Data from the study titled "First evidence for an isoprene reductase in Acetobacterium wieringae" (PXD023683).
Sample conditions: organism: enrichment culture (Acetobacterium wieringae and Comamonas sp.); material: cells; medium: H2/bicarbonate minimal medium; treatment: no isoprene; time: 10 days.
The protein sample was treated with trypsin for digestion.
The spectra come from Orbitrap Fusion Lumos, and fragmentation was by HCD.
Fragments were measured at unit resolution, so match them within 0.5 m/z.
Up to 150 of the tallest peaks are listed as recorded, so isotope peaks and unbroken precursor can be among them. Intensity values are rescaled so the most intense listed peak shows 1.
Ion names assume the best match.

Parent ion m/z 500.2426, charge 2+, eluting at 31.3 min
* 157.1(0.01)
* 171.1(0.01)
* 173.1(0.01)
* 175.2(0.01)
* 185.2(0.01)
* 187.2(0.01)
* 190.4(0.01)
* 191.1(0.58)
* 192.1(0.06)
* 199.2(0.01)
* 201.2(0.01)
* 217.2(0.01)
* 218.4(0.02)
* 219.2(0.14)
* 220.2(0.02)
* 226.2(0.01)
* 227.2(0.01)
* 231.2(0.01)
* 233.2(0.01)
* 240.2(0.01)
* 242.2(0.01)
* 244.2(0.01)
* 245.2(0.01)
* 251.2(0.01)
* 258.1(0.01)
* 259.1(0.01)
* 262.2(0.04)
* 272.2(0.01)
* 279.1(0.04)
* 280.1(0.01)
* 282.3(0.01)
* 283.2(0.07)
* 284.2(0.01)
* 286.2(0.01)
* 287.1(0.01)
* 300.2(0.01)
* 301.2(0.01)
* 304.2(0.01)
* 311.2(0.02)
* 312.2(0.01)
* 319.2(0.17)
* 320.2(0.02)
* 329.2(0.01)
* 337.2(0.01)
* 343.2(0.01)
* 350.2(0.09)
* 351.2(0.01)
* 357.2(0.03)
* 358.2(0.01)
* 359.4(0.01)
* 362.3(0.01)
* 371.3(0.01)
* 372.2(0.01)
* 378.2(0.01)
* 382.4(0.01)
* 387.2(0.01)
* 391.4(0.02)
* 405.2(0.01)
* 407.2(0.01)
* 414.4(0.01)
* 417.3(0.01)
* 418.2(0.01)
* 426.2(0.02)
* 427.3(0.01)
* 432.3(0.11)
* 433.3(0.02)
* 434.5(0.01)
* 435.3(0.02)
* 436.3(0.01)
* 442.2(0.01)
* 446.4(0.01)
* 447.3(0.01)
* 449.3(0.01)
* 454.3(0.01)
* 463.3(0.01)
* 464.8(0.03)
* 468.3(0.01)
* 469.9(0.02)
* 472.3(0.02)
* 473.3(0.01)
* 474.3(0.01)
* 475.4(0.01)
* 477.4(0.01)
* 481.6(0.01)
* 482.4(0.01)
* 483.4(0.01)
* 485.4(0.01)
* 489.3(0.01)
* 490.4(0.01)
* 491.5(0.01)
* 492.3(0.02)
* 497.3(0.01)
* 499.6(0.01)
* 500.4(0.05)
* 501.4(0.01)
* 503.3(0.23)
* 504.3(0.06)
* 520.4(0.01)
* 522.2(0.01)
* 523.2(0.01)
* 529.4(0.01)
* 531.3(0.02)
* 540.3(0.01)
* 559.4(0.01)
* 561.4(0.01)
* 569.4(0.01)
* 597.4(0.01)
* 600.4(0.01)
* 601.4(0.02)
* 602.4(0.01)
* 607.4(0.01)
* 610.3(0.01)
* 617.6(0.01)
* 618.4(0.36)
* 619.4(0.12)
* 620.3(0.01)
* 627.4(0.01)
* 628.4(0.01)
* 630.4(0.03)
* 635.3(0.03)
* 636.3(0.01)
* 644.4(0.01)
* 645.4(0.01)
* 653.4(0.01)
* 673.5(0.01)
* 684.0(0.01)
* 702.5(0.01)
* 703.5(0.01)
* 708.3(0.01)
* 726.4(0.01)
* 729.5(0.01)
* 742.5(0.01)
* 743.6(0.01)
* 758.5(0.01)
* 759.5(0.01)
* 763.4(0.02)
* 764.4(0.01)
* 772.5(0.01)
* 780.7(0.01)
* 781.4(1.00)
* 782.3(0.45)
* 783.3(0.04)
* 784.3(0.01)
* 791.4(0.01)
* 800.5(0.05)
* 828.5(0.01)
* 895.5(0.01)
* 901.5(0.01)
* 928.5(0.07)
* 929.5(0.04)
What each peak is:
y2 +DK	262.2
y3 +G	319.2
y4 +L	432.3
y5 +A	503.3
y6 +D	618.4
y7 +Y	781.4
y7++	391.4
y8 +F	928.5
y8++	464.8
b2 +AF	219.2
y7-H2O	763.4
a2	191.1
y4 iso1	433.3
y5 iso1	504.3
y6 iso1	619.4
y7-H2O iso1	764.4
y7 iso1	782.3
y8 iso1	929.5
Top candidate: AFYDALGDK (firm)
Calculated monoisotopic mass: 998.4709 Da | Share of listed intensity explained: 70% | Bond coverage: 7 of 8